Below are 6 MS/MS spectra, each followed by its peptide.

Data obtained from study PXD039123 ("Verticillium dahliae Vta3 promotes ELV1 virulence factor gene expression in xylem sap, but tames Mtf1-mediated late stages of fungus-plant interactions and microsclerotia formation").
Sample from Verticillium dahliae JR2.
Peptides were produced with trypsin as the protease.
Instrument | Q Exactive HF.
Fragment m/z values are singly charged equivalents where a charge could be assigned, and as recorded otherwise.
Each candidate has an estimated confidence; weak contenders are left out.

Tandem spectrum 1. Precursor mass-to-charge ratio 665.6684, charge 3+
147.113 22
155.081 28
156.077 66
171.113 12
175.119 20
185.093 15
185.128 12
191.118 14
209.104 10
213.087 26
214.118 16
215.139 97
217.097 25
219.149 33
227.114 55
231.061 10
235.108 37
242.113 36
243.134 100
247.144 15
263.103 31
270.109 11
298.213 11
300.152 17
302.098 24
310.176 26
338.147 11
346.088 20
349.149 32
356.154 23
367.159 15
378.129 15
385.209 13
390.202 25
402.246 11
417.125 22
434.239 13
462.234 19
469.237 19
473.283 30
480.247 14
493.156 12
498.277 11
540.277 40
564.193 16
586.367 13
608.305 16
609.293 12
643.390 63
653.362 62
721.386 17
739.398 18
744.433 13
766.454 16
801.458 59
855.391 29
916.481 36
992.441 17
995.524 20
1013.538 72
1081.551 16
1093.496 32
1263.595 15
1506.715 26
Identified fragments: y_1 147.113, y_2 310.176, y_7 855.391, y_8 992.441, y_9 1093.496, y_11 1263.595, y_14 1506.715, b_2 243.134, b_3 390.202, a_2 215.139
Proposed sequence: LEFVTAAGITHGMDELYK
Estimated confidence: secure

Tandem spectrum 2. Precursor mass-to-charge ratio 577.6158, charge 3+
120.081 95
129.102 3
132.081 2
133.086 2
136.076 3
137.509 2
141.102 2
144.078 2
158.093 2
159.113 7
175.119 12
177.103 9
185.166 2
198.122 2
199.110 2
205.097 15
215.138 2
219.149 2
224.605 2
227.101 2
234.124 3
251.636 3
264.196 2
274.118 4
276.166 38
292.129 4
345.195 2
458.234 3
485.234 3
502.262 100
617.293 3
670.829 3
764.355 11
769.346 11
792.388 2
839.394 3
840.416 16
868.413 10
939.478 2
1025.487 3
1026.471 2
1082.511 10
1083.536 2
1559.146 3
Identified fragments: y_1 175.119, y_2 276.166, y_4 502.262, y_4(2+) 251.636, y_5 617.293, y_6 764.355, y_11(2+) 670.829, y_14(2+) 792.388, b_2 205.097, b_3 292.129, b_7 769.346, b_8 868.413, y_1-NH3 158.093, y_4-NH3 485.234, b_3-H2O 274.118, a_2 177.103, internal-PE-CO 199.110, internal-PE 227.101, imm F 120.081
Proposed sequence: FGSVLENVVFDPETR with a sodium ion in place of a proton (+21.982 Da) (unlocalised)
Estimated confidence: probable

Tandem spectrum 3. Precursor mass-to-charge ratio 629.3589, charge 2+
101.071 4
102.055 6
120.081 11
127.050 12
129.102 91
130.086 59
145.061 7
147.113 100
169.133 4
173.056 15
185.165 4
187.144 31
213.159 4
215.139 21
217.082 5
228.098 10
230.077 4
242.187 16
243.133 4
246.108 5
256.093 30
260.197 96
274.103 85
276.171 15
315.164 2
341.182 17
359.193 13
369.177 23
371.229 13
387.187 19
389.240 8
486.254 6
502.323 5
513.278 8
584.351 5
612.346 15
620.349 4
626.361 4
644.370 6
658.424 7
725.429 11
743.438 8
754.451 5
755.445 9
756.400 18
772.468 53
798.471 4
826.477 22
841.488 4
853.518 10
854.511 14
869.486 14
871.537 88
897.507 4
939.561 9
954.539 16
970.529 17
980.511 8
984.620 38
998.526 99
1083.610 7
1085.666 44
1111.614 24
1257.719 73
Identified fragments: y_1 147.113, y_2 260.197, y_3 389.240, y_4 502.323, y_5 658.424, y_6 772.468, y_7 871.537, y_8 984.620, y_9 1085.666, b_2 173.056, b_3 274.103, b_4 387.187, b_5 486.254, b_7 756.400, b_8 869.486, b_9 998.526, b_10 1111.614, y_1-H2O 129.102, y_1-NH3 130.086, y_2-H2O 242.187, y_3-H2O 371.229, y_6-H2O 754.451, y_6-NH3 755.445, y_7-H2O 853.518, y_7-NH3 854.511, b_3-H2O 256.093, b_4-H2O 369.177, b_9-H2O 980.511, a_2 145.061, a_3 246.108, a_4 359.193, a_8 841.488, a_9 970.529, a_10 1083.610, parent 1257.719, internal-LV-CO 185.165, internal-TL-CO 187.144, internal-LV 213.159, internal-TL 215.139, internal-DT 217.082, internal-IE 243.133, internal-NRIE 513.278, imm E 102.055
Proposed sequence: GDTLVNRIELK
Estimated confidence: secure

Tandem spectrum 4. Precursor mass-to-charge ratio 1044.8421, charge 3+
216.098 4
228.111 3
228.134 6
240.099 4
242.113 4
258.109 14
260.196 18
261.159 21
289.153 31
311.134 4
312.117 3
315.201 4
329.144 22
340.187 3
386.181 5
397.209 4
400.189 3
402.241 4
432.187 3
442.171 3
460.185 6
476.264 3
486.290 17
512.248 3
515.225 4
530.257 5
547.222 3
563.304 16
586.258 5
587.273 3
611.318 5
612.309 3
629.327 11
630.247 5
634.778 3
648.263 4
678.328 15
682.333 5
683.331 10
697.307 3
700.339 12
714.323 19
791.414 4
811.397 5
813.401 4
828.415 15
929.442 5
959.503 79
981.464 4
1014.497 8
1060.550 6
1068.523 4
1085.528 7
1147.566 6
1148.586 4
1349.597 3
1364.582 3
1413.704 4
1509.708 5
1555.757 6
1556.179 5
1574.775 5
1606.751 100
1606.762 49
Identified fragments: y_2 260.196, y_4 476.264, y_5 563.304, y_6 678.328, y_7 791.414, y_9 959.503, y_10 1060.550, y_11 1147.566, y_12(2+) 683.331, y_14 1509.708, y_15 1606.762, b_5 530.257, b_6 629.327, b_8 828.415, b_9 1014.497, b_10 1085.528, b_5-H2O 512.248, b_6-H2O 611.318, b_6-NH3 612.309, b_8-NH3 811.397, b_10-NH3 1068.523, internal-SQ 216.098, internal-QV 228.134, internal-QE-H2O 240.099, internal-PGS 242.113, internal-QE 258.109, internal-AQE-H2O 311.134, internal-AQE 329.144, internal-AQW 386.181, internal-PAID 397.209, internal-PGSW(diox) 460.185, internal-WAQE 515.225, internal-PGSW(diox)ST 648.263
Proposed sequence: LSNSQVAQWAQEAIPGSW(diox)STPAIDSSELK
Estimated confidence: probable

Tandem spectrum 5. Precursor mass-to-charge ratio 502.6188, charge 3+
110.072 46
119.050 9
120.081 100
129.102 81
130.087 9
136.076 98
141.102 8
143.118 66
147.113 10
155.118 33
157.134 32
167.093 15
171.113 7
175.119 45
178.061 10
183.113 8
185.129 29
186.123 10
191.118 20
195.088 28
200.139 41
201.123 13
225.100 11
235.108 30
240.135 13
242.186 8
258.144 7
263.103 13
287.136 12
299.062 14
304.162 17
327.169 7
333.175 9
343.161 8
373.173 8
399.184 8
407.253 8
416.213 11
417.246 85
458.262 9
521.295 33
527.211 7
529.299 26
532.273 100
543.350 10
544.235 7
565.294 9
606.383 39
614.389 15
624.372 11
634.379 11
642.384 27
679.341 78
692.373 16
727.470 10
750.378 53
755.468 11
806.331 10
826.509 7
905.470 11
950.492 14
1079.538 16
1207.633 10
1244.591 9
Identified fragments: y_1 175.119, y_2 304.162, y_3 417.246, y_4 532.273, y_5 679.341, y_6 750.378, y_8 950.492, y_9 1079.538, y_10 1207.633, b_2 185.129, b_6 642.384, b_7 755.468, b_8 826.509, y_2-NH3 287.136, b_6-H2O 624.372, a_2 157.134, a_6 614.389, a_7 727.470, internal-SI-H2O 183.113, internal-SI 201.123, internal-FD-CO 235.108, internal-KE-H2O 240.135, internal-IK 242.186, internal-KE 258.144, internal-FD 263.103, internal-IKES 458.262, imm F 120.081
Proposed sequence: IAIKESIAFDIER with an M+1 precursor
Estimated confidence: secure

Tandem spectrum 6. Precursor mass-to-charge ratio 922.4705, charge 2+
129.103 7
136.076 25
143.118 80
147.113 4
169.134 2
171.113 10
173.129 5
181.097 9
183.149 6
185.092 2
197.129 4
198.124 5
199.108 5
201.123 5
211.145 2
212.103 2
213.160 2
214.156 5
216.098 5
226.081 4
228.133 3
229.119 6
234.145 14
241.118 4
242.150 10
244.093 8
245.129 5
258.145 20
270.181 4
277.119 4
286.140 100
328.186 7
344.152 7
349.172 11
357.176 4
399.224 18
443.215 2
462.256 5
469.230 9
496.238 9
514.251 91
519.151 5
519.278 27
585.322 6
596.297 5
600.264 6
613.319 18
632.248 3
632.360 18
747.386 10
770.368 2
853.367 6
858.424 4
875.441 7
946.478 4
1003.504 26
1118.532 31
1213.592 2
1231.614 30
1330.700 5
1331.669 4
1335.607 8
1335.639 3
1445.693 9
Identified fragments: y_1 147.113, y_2 234.145, y_3 349.172, y_4 462.256, y_5 519.278, y_6 632.360, y_7 747.386, y_8 875.441, y_9 946.478, y_10 1003.504, y_11 1118.532, y_12 1231.614, y_13 1330.700, b_1 171.113, b_2 286.140, b_3 399.224, b_4 514.251, b_5 613.319, y_1-H2O 129.103, y_8-NH3 858.424, y_12-H2O 1213.592, b_4-H2O 496.238, a_1 143.118, a_2 258.145, a_5 585.322, internal-DL-CO 201.123, internal-VL 213.160, internal-QD-CO 216.098, internal-DL 229.119, internal-QD 244.093, internal-LDV 328.186, internal-QDL 357.176, internal-DLDV 443.215
Proposed sequence: (cam)-LDLDVLDGAQDLGLDSK
Estimated confidence: probable